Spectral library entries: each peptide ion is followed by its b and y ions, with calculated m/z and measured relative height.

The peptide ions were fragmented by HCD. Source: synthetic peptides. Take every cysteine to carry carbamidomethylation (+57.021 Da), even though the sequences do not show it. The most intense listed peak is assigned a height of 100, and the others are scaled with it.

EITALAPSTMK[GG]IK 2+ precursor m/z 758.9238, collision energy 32
147.113 4 y1
243.134 10 b2
260.197 2 y2
344.182 8 b3
415.219 17 b4
459.758 8 y7++
495.276 2 y8++
502.335 9 y3
528.303 7 b5
599.340 2 b6
633.375 4 y4
734.423 4 y5
821.455 5 y6
918.508 100 y7
989.545 49 y8
1102.629 17 y9
1173.666 9 y10
1274.714 11 y11

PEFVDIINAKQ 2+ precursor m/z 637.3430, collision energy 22
147.076 58 y1
227.103 93 b2
275.171 31 y2
346.208 13 y3
374.171 53 b3
460.251 37 y4
473.239 37 b4
524.295 7 y9++
564.308 11 b10++
573.336 45 y5
588.266 45 b5
686.420 30 y6
701.350 43 b6
801.446 74 y7
814.435 33 b7
900.515 41 y8
928.477 13 b8
999.515 38 b9
1047.583 100 y9
1127.609 46 b10
1176.626 16 y10

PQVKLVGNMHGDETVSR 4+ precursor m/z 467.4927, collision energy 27
175.119 8 y1
181.113 2 y3++
226.119 25 b2
262.151 20 y2
283.687 12 b5++
325.187 14 b3
333.221 13 b6++
361.219 22 y3
368.871 10 b10+++
387.878 6 b11+++
426.220 27 b12+++
434.535 5 y12+++
450.712 13 y8++
453.282 7 b4
462.267 25 y4
469.235 15 b13+++
514.928 3 y14+++
547.951 7 y15+++
552.803 6 b10++
566.366 4 b5
590.637 15 y16+++
591.310 29 y5
601.765 100 y11++
638.827 3 b12++
651.299 45 y12++
703.348 8 b13++
706.337 10 y6
707.841 20 y13++
753.872 6 b14++
763.358 29 y7
771.888 3 y14++
900.417 8 y8

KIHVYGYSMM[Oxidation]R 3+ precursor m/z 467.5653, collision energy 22
175.119 7 y1
227.101 2 y3++
239.660 5 b4++
242.186 1 b2
270.617 25 y4++
321.192 35 b5++
322.154 13 y2
349.703 15 b6++
352.149 18 y5++
379.245 26 b3
380.659 2 y6++
431.235 51 b7++
453.195 37 y3
474.751 18 b8++
478.314 36 b4
511.725 6 y8++
540.227 100 y4
580.255 9 y9++
613.788 1 b10++
636.797 9 y10++
641.377 7 b5
698.398 17 b6
703.290 21 y5
760.312 67 y6
861.462 10 b7
923.375 12 y7
948.494 2 b8
1022.443 2 y8

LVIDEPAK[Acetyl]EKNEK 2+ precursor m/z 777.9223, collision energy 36
147.113 11 y1
213.160 83 b2
390.198 14 y3
441.271 5 b4
493.269 43 y8++
518.293 21 y4
647.336 23 y5
671.846 9 y11++
817.441 18 y6
888.479 17 y7
985.531 100 y8
1114.574 15 y9
1229.601 26 y10
1342.685 23 y11

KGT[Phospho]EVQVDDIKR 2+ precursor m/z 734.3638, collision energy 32
175.119 73 y1
186.124 62 b2
303.214 11 y2
367.138 22 b3
416.298 58 y3
496.180 15 b4
531.325 47 y4
595.249 23 b5
646.352 49 y5
723.307 13 b6
745.420 50 y6
822.376 10 b7
873.479 100 y7
937.403 14 b8
972.547 88 y8
1052.430 15 b9
1101.590 68 y9

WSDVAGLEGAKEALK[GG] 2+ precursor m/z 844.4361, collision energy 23
261.156 100 y1
374.240 30 y2
389.146 19 b3
445.277 13 y3
488.214 21 b4
559.251 26 b5
574.320 9 y4
616.273 6 b6
650.367 6 y12++
657.820 5 b13++
702.414 19 y5
707.880 24 y13++
729.357 23 b7
751.396 9 y14++
773.452 7 y6
830.473 53 y7
858.399 22 b8
959.516 53 y8
986.458 12 b10
1072.600 17 y9
1114.553 6 b11
1129.621 78 y10
1200.658 54 y11
1243.595 7 b12
1299.727 8 y12
1314.632 29 b13
1427.717 72 b14

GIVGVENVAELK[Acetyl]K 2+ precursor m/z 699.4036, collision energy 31
147.113 14 y1
171.113 51 b2
270.181 16 b3
317.218 38 y2
327.203 38 b4
426.271 10 b5
430.302 29 y3
536.306 2 y9++
555.314 3 b6
559.345 31 y4
614.351 12 y11++
630.382 77 y5
669.357 3 b7
729.451 23 y6
768.425 4 b8
843.493 48 y7
972.536 92 y8
1071.604 20 y9
1081.589 2 b11
1128.626 100 y10
1227.694 20 y11

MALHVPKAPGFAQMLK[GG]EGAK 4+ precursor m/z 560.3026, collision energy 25
147.113 10 y1
203.085 11 b2
218.150 4 y2
275.171 15 y3
323.680 5 y5++
380.222 17 y6++
389.226 6 b7++
404.214 27 y4
407.558 8 b12+++
424.744 16 b8++
445.742 16 y7++
450.245 23 b13+++
453.228 8 b4
464.243 20 y12+++
487.922 11 y13+++
501.781 6 b10++
509.771 8 y8++
545.290 6 y9++
552.296 36 b5
562.971 8 y15+++
575.315 28 b11++
610.834 45 b12++
612.332 12 b16+++
641.680 14 y17+++
646.352 83 y5
649.349 5 b6
655.346 5 b17+++
674.354 4 b18+++
674.863 100 b13++
679.375 29 y18+++
695.861 39 y12++
698.033 8 b19+++
703.054 38 y19+++
731.380 7 y13++
740.384 53 b14++
759.436 48 y6
777.444 4 b7
796.926 18 b15++
843.953 10 y15++
848.481 12 b8
890.476 40 y7
893.488 6 y16++
1018.535 7 y8